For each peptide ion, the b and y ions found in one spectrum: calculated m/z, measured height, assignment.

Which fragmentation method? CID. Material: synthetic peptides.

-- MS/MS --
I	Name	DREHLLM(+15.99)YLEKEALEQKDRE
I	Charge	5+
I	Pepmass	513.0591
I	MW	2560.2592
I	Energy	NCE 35
148.060 0.02 (y1), 152.584 0.01 (y2²⁺), 180.084 0.02 (b4³⁺), 183.099 0.02 (y4³⁺), 201.093 0.05 (b3²⁺), 210.098 0.01 (y3²⁺), 225.786 0.03 (y5³⁺), 255.473 0.24 (b6³⁺), 269.622 0.17 (b4²⁺), 272.135 0.03 (b2)
274.145 0.04 (y4²⁺), 304.162 0.16 (y2), 304.485 0.16 (b7³⁺), 306.494 0.03 (y7³⁺), 326.164 0.21 (b5²⁺), 330.173 0.24 (y8³⁺), 338.175 0.32 (y5²⁺), 358.839 0.01 (b8³⁺), 373.188 0.04 (y9³⁺), 382.706 0.19 (b6²⁺)
396.534 0.03 (b9³⁺), 401.178 0.07 (b3), 415.886 0.13 (y10³⁺), 419.188 0.34 (y3), 439.548 0.05 (b10³⁺), 456.224 0.49 (b7²⁺), 458.900 0.14 (y11³⁺), 459.238 0.14 (y7²⁺), 482.247 0.06 (b11³⁺), 494.757 0.26 (y8²⁺)
525.261 0.04 (b12³⁺), 537.755 0.21 (b8²⁺), 538.237 0.85 (b4), 547.283 0.20 (y4), 548.940 0.18 (b13³⁺), 559.278 0.39 (y9²⁺), 586.635 0.16 (b14³⁺), 594.298 0.22 (b9²⁺), 599.961 0.30 (y14³⁺), 623.325 0.30 (y10²⁺)
629.649 0.36 (b15³⁺), 637.656 1.00 (y15³⁺), 651.321 0.17 (b5), 658.819 0.26 (b10²⁺), 672.335 0.03 (b16³⁺), 675.342 0.38 (y5), 675.350 0.38 (y16³⁺), 687.847 0.15 (y11²⁺), 722.866 0.10 (b11²⁺), 744.389 0.07 (y12²⁺)
753.376 0.02 (b18³⁺), 764.405 0.08 (b6), 787.388 0.04 (b12²⁺), 804.385 0.03 (y6), 805.409 0.02 (b19³⁺), 825.920 0.15 (y13²⁺), 879.448 0.10 (b14²⁺), 899.438 0.06 (y14²⁺), 911.440 0.03 (b7), 917.469 0.01 (y7)
943.969 0.02 (b15²⁺), 955.980 0.01 (y15²⁺), 988.506 0.01 (y8), 1074.504 0.01 (b8), 1117.548 0.01 (y9), 1187.588 0.01 (b9), 1245.643 0.01 (y10), 1316.630 0.01 (b10)

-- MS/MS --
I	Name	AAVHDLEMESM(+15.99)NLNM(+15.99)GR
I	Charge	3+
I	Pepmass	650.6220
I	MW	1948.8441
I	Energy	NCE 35
232.140 0.08 (y2), 242.150 0.01 (b3), 247.113 0.01 (y4²⁺), 303.655 0.01 (y5²⁺), 360.677 0.03 (y6²⁺), 379.176 0.13 (y3), 379.209 0.13 (b4), 434.194 0.17 (y7²⁺), 434.205 0.17 (b8²⁺), 477.710 0.23 (y8²⁺)
493.219 0.77 (y4), 494.236 0.25 (b5), 498.726 0.14 (b9²⁺), 542.232 0.21 (y9²⁺), 542.242 0.21 (b10²⁺), 606.303 0.33 (y5), 607.320 0.30 (b6), 607.752 0.30 (y10²⁺), 615.760 0.19 (b11²⁺), 672.782 0.25 (b12²⁺)
720.346 0.56 (y6), 729.324 1.00 (b13²⁺), 736.362 0.19 (b7), 786.329 0.06 (y13²⁺), 786.345 0.06 (b14²⁺), 859.863 0.13 (b15²⁺), 867.381 0.21 (y7), 867.403 0.21 (b8), 888.373 0.05 (b16²⁺), 904.392 0.01 (y15²⁺)
954.413 0.10 (y8), 996.445 0.27 (b9), 1083.456 0.07 (y9), 1083.478 0.07 (b10), 1214.496 0.01 (y10), 1230.513 0.02 (b11), 1344.556 0.01 (b12), 1457.640 0.01 (b13)

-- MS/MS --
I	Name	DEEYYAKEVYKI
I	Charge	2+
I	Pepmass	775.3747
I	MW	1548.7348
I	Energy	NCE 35
245.077 0.18 (b2), 260.197 0.15 (y2), 374.119 0.50 (b3), 390.237 0.03 (y6²⁺), 423.260 0.22 (y3), 450.193 0.03 (b7²⁺), 507.287 0.05 (y8²⁺), 522.329 0.16 (y4), 537.183 0.25 (b4), 564.248 0.02 (b9²⁺)
588.819 0.33 (y9²⁺), 651.371 0.24 (y5), 653.340 0.79 (y10²⁺), 700.246 0.42 (b5), 717.861 1.00 (y11²⁺), 779.466 0.04 (y6), 850.503 0.65 (y7), 899.378 0.06 (b7), 1013.567 0.78 (y8), 1028.421 0.39 (b8)
1127.489 0.85 (b9), 1176.630 0.35 (y9), 1290.552 1.00 (b10), 1305.672 0.12 (y10), 1418.647 0.04 (b11)

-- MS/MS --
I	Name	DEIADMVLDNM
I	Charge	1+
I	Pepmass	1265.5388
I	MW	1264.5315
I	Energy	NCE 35
358.161 0.01 (b3), 429.198 0.02 (b4), 492.212 0.02 (y4), 544.225 0.04 (b5), 591.281 0.06 (y5), 675.265 0.22 (b6), 722.321 0.06 (y6), 774.334 1.00 (b7), 837.348 0.05 (y7), 887.418 0.65 (b8)
908.385 0.09 (y8), 1002.445 0.46 (b9), 1021.469 0.06 (y9), 1116.488 0.63 (b10), 1150.512 0.02 (y10)

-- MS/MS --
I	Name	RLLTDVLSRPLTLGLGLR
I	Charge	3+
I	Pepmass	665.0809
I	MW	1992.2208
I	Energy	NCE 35
258.169 0.01 (y5²⁺), 270.192 0.01 (b2), 288.203 0.01 (y2), 300.179 0.01 (b5²⁺), 314.711 0.01 (y6²⁺), 345.224 0.01 (y3), 349.713 0.01 (b6²⁺), 365.235 0.01 (y7²⁺), 383.277 0.01 (b3), 406.255 0.01 (b7²⁺)
458.309 0.01 (y4), 470.303 0.01 (y9²⁺), 484.324 0.01 (b4), 515.330 0.04 (y5), 527.822 0.18 (b9²⁺), 548.353 0.02 (y10²⁺), 576.348 0.02 (b10²⁺), 591.870 0.02 (y11²⁺), 599.351 0.96 (b5), 628.414 0.03 (y6)
632.890 0.08 (b11²⁺), 648.411 0.03 (y12²⁺), 683.414 0.02 (b12²⁺), 697.946 1.00 (y13²⁺), 698.420 1.00 (b6), 729.462 0.05 (y7), 755.459 0.03 (y14²⁺), 768.467 0.05 (b14²⁺), 805.983 0.03 (y15²⁺), 811.504 0.09 (b7)
825.009 0.06 (b15²⁺), 842.546 0.02 (y8), 853.520 0.16 (b16²⁺), 862.525 0.11 (y16²⁺), 898.536 0.03 (b8), 910.062 0.13 (b17²⁺), 919.067 0.19 (y17²⁺), 939.599 0.26 (y9), 1054.637 0.01 (b9), 1095.700 0.01 (y10)
1151.690 0.01 (b10), 1182.732 0.01 (y11), 1264.774 0.01 (b11), 1295.816 0.01 (y12), 1478.905 0.01 (b13), 1610.959 0.01 (y15), 1706.032 0.01 (b16)

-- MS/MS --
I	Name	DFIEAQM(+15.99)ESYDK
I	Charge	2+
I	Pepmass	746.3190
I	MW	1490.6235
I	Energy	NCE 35
262.140 0.07 (y2), 263.103 0.21 (b2), 376.187 0.19 (b3), 394.660 0.01 (y6²⁺), 425.203 0.16 (y3), 494.208 0.01 (y8²⁺), 505.229 0.17 (b4), 512.235 0.20 (y4), 558.729 0.05 (y9²⁺), 576.266 0.20 (b5)
615.271 0.74 (y10²⁺), 641.278 0.20 (y5), 688.806 0.19 (y11²⁺), 704.325 0.12 (b6), 788.313 0.29 (y6), 851.360 0.13 (b7), 916.372 0.41 (y7), 980.403 0.18 (b8), 987.409 0.70 (y8), 1067.435 0.15 (b9)
1116.451 1.00 (y9), 1229.535 0.12 (y10), 1230.498 0.13 (b10), 1345.525 0.11 (b11), 1376.604 0.01 (y11)